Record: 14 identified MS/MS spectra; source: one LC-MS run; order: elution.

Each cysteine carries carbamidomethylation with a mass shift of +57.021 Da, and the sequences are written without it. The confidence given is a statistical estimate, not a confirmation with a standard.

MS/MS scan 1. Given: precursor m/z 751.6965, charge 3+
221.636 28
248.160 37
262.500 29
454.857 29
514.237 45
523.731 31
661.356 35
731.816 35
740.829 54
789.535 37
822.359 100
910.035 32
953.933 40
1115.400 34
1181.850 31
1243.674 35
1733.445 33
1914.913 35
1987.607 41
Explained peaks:
| m/z | ion |
|---|---|
| 248.160 | y2 |
| 514.237 | b4 |
| 523.731 | b9++ |
| 661.356 | y6 |
| 731.816 | b13-NH3++ |
| 822.359 | b7 |
| 953.933 | b17++ |
Matches:
* NRQDNGHHSNATFIQADVTK (strong, 90%)
Order taken from the database: N1-D4, N5-H7, H8-S9, N10-I14, Q15-D17, T19-K20

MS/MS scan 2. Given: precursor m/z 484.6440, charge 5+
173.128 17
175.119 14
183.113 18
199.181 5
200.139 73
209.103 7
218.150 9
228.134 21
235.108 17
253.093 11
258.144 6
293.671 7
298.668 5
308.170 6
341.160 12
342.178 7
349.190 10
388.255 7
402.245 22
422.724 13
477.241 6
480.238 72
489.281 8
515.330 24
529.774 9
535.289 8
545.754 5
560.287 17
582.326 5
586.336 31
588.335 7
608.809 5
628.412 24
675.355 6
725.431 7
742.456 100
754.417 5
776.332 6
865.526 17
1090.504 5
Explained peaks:
| m/z | ion |
|---|---|
| 258.144 | int. VTG |
| 293.671 | y5++ |
| 298.668 | b5++ |
| 308.170 | int. GLH |
| 341.160 | int. PGW |
| 342.178 | y6-H2O++ |
| 349.190 | b6++ |
| 422.724 | b7++ |
| 480.238 | b8++ |
| 489.281 | y4 |
| 529.774 | b9++ |
| 545.754 | y9++ |
| 586.336 | y5 |
| 608.809 | b11++ |
| 1090.504 | y9 |
Matches:
* RRGPETFDVTGLHDHDPGWVK (strong, 90%)
Order taken from the database: R1-E5, T10-G11, H13-D16, G18-K21
Probably mixed in: NINLIVQR [z=2] - y1 175.119, b2 228.134, y3 402.245, y4 515.330, y5 628.412, y6 742.456

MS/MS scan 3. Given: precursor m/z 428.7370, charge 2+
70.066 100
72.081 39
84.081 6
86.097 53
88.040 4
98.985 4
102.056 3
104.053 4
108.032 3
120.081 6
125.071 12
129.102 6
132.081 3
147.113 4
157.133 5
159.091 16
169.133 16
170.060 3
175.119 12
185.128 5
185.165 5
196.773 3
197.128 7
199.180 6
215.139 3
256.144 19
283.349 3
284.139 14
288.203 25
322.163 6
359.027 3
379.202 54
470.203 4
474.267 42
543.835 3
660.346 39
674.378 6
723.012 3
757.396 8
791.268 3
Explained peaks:
| m/z | ion |
|---|---|
| 70.066 | imm. P |
| 72.081 | imm. V |
| 86.097 | imm. L/I |
| 102.056 | imm. E |
| 159.091 | imm. W |
| 169.133 | a2 |
| 175.119 | y1 |
| 197.128 | b2 |
| 256.144 | int. PW-CO |
| 284.139 | int. PW |
| 288.203 | y2 |
| 322.163 | y5-NH3++ |
| 379.202 | y6++ |
| 470.203 | int. PWGE |
| 474.267 | y4 |
| 660.346 | y5 |
| 757.396 | y6 |
Matches:
* VPWGEIR (very strong, 99%)
Order taken from the database: G4-E5

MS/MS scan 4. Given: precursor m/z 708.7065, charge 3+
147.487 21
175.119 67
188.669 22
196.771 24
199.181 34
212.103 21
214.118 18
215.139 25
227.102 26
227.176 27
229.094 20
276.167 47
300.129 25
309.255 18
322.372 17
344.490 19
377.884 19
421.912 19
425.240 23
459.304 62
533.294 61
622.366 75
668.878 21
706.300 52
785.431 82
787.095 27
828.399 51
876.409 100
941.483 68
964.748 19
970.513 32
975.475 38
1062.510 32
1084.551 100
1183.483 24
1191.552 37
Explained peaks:
| m/z | ion |
|---|---|
| 175.119 | y1 |
| 212.103 | b3-H2O |
| 214.118 | int. VN |
| 215.139 | int. TL |
| 229.094 | int. NN |
| 300.129 | int. NNA |
| 459.304 | y4 |
| 622.366 | y5 |
| 785.431 | y6 |
| 828.399 | b8 |
| 941.483 | b9 |
| 970.513 | y8 |
| 1084.551 | y9 |
Matches:
* GATLSHFNIVNNAYYVGKR (strong, 90%)
Order taken from the database: G1-N8, N12-A13, V16-K18

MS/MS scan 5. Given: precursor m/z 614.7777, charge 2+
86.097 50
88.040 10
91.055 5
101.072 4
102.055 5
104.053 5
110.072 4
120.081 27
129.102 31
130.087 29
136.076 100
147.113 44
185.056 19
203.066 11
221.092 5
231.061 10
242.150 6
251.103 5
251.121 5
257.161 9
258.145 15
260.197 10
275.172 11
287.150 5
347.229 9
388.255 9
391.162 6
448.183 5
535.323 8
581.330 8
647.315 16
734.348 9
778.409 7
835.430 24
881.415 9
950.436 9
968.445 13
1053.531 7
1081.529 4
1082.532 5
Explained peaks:
| m/z | ion |
|---|---|
| 86.097 | imm. L/I |
| 88.040 | a1 |
| 101.072 | imm. Q |
| 102.055 | imm. E |
| 120.081 | imm. F |
| 129.102 | y1-H2O |
| 130.087 | y1-NH3 |
| 136.076 | imm. Y |
| 147.113 | y1 |
| 203.066 | a2 |
| 221.092 | int. YG |
| 231.061 | b2 |
| 242.150 | int. LQ |
| 257.161 | y2-H2O |
| 258.145 | y2-NH3 |
| 275.172 | y2 |
| 388.255 | y3 |
| 391.162 | int. NEF |
| 448.183 | int. GNEF |
| 535.323 | y4 |
| 778.409 | y6 |
| 835.430 | y7 |
Matches:
* DDYGNEFLQK (very strong, 99%)
Order taken from the database: N5-E6

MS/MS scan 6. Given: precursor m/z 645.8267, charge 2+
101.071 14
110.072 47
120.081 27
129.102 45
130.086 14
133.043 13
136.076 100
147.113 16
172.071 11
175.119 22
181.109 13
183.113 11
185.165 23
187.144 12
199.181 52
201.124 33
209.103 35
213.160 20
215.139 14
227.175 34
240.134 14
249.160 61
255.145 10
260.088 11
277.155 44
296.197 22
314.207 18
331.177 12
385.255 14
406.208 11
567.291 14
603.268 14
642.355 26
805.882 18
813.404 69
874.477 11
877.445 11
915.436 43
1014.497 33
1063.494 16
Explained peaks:
| m/z | ion |
|---|---|
| 101.071 | imm. Q |
| 120.081 | imm. F |
| 136.076 | imm. Y |
| 175.119 | y1 |
| 249.160 | a2 |
| 277.155 | b2 |
| 406.208 | y3-NH3 |
| 567.291 | y5 |
| 915.436 | y8 |
| 1014.497 | y9 |
Matches:
* LYVGYQSGFTR (strong, 90%)
Order taken from the database: L1-Y2, G4-Q6, S7-T10

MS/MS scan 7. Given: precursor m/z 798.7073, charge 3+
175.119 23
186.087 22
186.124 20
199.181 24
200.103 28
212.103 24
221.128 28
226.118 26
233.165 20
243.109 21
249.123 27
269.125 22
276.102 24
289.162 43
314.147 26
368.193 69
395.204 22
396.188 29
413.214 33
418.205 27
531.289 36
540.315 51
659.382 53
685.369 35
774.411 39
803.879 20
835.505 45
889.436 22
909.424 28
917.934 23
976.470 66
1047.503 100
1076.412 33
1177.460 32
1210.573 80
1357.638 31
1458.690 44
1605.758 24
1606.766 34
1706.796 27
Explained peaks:
| m/z | ion |
|---|---|
| 175.119 | y1 |
| 186.087 | int. AN |
| 200.103 | b3 |
| 221.128 | int. TF-CO |
| 243.109 | int. GAN |
| 249.123 | int. TF |
| 276.102 | int. M(ox)Q |
| 289.162 | y2 |
| 314.147 | b4 |
| 395.204 | b5-H2O |
| 396.188 | b5-NH3 |
| 413.214 | b5 |
| 418.205 | y3 |
| 531.289 | y4 |
| 659.382 | y5 |
| 774.411 | y6 |
| 889.436 | y7 |
| 909.424 | y15-NH3++ |
| 917.934 | y15++ |
| 976.470 | y8 |
| 1047.503 | y9 |
| 1210.573 | y10 |
| 1357.638 | y11 |
| 1458.690 | y12 |
| 1605.758 | y13 |
| 1606.766 | y13 isotope |
| 1706.796 | y14 |
Matches:
* AGANVM(ox)QTFTFYASDDKLENR (very strong, 99%)
Order taken from the database: A1-A3

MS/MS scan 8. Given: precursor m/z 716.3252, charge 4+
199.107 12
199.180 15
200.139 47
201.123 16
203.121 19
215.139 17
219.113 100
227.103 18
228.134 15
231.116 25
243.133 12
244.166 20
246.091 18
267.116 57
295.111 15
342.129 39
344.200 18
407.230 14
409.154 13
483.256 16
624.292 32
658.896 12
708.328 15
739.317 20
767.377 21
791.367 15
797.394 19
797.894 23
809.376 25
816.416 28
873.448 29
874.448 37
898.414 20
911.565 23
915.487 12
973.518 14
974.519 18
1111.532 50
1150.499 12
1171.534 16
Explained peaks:
| m/z | ion |
|---|---|
| 267.116 | a2 |
| 295.111 | b2 |
| 409.154 | b3 |
| 483.256 | int. PEKQ |
| 624.292 | y5 |
| 739.317 | y6 |
| 797.394 | y13++ |
| 797.894 | y13++ isotope |
| 1111.532 | y9 |
Matches:
* YMNISDEWETPEKQPFKDFGNMR (strong, 90%)
Order taken from the database: Y1-M2, I4-T10, P11-Q14, P15-K17, F19-R23

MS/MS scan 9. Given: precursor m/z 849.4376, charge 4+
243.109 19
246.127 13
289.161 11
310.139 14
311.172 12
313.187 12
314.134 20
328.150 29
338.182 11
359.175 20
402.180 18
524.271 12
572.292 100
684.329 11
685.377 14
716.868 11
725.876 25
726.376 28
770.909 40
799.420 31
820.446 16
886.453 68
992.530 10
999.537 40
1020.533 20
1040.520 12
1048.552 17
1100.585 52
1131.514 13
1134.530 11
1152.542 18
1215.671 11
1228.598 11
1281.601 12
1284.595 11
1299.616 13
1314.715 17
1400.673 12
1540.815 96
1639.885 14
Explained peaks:
| m/z | ion |
|---|---|
| 243.109 | int. GQG |
| 310.139 | int. PET-H2O |
| 328.150 | int. PET |
| 338.182 | y2 |
| 359.175 | b3 |
| 402.180 | int. CLQ |
| 572.292 | y4 |
| 685.377 | y5 |
| 770.909 | y13++ |
| 799.420 | y6 |
| 820.446 | y14++ |
| 886.453 | y7 |
| 999.537 | y8 |
| 1048.552 | y19++ |
| 1100.585 | y9 |
| 1134.530 | b11-H2O |
| 1152.542 | b11 |
| 1281.601 | b12-H2O |
| 1299.616 | b12 |
| 1314.715 | y11 |
| 1400.673 | b13 |
| 1540.815 | y13 |
| 1639.885 | y14 |
Matches:
* VVCLQVHGDGSFTGQGIVPETLTLSNLPHYR (strong, 90%)
Order taken from the database: V1-C3, L4-S11, G14-I17, P19-E20, T21-L22, P28-H29, Y30-R31

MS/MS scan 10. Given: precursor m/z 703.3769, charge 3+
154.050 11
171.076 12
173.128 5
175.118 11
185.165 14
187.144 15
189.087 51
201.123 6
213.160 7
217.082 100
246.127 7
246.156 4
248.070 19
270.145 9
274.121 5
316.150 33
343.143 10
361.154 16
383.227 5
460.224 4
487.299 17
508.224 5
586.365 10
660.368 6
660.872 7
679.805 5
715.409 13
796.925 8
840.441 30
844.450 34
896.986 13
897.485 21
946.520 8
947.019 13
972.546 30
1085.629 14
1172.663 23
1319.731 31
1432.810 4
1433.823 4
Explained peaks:
| m/z | ion |
|---|---|
| 173.128 | int. IS-CO |
| 175.118 | y1 |
| 185.165 | int. VI-CO |
| 189.087 | a2 |
| 201.123 | int. IS |
| 213.160 | int. VI |
| 217.082 | b2 |
| 246.127 | int. CI-CO |
| 246.156 | y2 |
| 248.070 | int. SC |
| 274.121 | int. CI |
| 316.150 | b3 |
| 343.143 | int. ISC-H2O |
| 361.154 | int. ISC |
| 460.224 | int. VISC |
| 487.299 | y5 |
| 508.224 | int. SCIF |
| 586.365 | y6 |
| 660.368 | y12++ |
| 660.872 | y12++ isotope |
| 715.409 | y7 |
| 796.925 | y14++ |
| 840.441 | y15++ |
| 844.450 | y8 |
| 896.986 | y16++ |
| 897.485 | y16++ isotope |
| 946.520 | y17++ |
| 947.019 | y17++ isotope |
| 972.546 | y9 |
| 1085.629 | y10 |
| 1172.663 | y11 |
| 1319.731 | y12 |
| 1432.810 | y13 |
| 1433.823 | y13 isotope |
Matches:
* SEVISCIFSLKEEVGALAR (very strong, 99%)
Order taken from the database: S1-E2, G15-L17

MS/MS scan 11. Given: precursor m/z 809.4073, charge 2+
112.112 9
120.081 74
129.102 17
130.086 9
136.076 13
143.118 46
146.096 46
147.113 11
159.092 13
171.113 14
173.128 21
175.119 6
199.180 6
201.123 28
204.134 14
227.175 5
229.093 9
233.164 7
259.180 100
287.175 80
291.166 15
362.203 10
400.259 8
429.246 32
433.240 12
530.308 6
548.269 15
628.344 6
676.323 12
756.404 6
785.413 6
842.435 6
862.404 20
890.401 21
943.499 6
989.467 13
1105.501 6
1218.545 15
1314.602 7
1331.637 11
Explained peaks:
| m/z | ion |
|---|---|
| 129.102 | y1-H2O |
| 130.086 | y1-NH3 |
| 147.113 | y1 |
| 173.128 | a2 |
| 201.123 | b2 |
| 204.134 | y2 |
| 429.246 | y4 |
| 890.401 | y8 |
| 943.499 | b9 |
| 989.467 | y9 |
Matches:
* SIVTDLVSQMDPQGK (strong, 90%)
Order taken from the database: S1-I2, V3-L6, S8-Q9, M10-D11, P12-Q13

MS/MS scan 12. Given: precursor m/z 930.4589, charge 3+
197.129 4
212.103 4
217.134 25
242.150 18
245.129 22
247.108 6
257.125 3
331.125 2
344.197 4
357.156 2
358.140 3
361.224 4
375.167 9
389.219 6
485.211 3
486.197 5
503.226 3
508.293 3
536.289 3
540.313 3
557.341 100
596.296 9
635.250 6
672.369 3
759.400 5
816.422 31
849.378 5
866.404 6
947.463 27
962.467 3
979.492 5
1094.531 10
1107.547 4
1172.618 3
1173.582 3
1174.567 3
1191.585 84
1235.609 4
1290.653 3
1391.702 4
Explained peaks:
| m/z | ion |
|---|---|
| 197.129 | int. VP |
| 217.134 | int. PF-CO |
| 242.150 | b3 |
| 245.129 | int. PF |
| 257.125 | int. QQ |
| 331.125 | int. SNE |
| 344.197 | int. VPF |
| 361.224 | a4 |
| 389.219 | b4 |
| 508.293 | a5 |
| 536.289 | b5 |
| 540.313 | y5-NH3 |
| 557.341 | y5 |
| 596.296 | y11++ |
| 635.250 | int. PFMGSD |
| 672.369 | y6 |
| 759.400 | y7 |
| 816.422 | y8 |
| 849.378 | b8-NH3 |
| 866.404 | b8 |
| 947.463 | y9 |
| 979.492 | b9 |
| 1094.531 | y10 |
| 1107.547 | b10 |
| 1173.582 | y11-H2O |
| 1174.567 | y11-NH3 |
| 1191.585 | y11 |
| 1235.609 | b11 |
| 1290.653 | y12 |
| 1391.702 | y13 |
Matches:
* GALFFSNEIQQYTVPFMGSDPSVVR (very strong, 99%)
Order taken from the database: G1-L3, S6-E8, P21-R25

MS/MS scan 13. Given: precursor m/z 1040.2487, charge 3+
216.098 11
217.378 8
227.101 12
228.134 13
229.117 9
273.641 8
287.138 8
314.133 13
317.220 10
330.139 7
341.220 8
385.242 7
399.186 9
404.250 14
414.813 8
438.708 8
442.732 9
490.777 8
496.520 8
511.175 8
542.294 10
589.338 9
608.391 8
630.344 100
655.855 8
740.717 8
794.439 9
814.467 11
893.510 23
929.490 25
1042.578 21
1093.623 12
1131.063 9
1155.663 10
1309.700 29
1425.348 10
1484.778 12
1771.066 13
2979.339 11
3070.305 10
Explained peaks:
| m/z | ion |
|---|---|
| 216.098 | int. SQ |
| 227.101 | int. PE |
| 228.134 | int. NL |
| 229.117 | int. DL |
| 314.133 | int. PES |
| 317.220 | y3 |
| 330.139 | int. SQN |
| 341.220 | int. NLI |
| 404.250 | y4 |
| 630.344 | y6 |
| 794.439 | b8 |
| 814.467 | y8 |
| 893.510 | b9 |
| 929.490 | y9 |
| 1042.578 | y10 |
| 1093.623 | b11 |
| 1155.663 | y11 |
| 1309.700 | b13 |
Matches:
* LPENLGGLVSLTDLLVSQNLIDALPESIGK (strong, 90%)
Order taken from the database: L1-L8, S10-L11, T12-D13, L14-N19, A23-L24, P25-E26, I28-K30

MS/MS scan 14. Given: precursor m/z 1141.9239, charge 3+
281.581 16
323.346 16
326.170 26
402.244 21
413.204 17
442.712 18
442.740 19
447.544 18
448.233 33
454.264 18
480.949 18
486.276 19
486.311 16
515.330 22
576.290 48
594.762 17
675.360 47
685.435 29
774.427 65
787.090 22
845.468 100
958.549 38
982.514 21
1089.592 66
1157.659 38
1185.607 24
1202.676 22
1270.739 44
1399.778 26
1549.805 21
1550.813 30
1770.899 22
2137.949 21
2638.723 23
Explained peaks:
| m/z | ion |
|---|---|
| 326.170 | b3-H2O |
| 448.233 | y3 |
| 576.290 | y4 |
| 675.360 | y5 |
| 774.427 | y6 |
| 845.468 | y7 |
| 958.549 | y8 |
| 1089.592 | y9 |
| 1202.676 | y10 |
Matches:
* ITELSIEDSIKNELSGDFETLMLAVVQCIR (strong, 90%)
Order taken from the database: I1-T20, C28-R30

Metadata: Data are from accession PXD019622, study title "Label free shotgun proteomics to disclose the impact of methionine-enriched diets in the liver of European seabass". Taxon: Dicentrarchus labrax. Sample conditions: material: liver; time: 85 days of feeding. Protein cleavage by trypsin. Recorded on Q Exactive.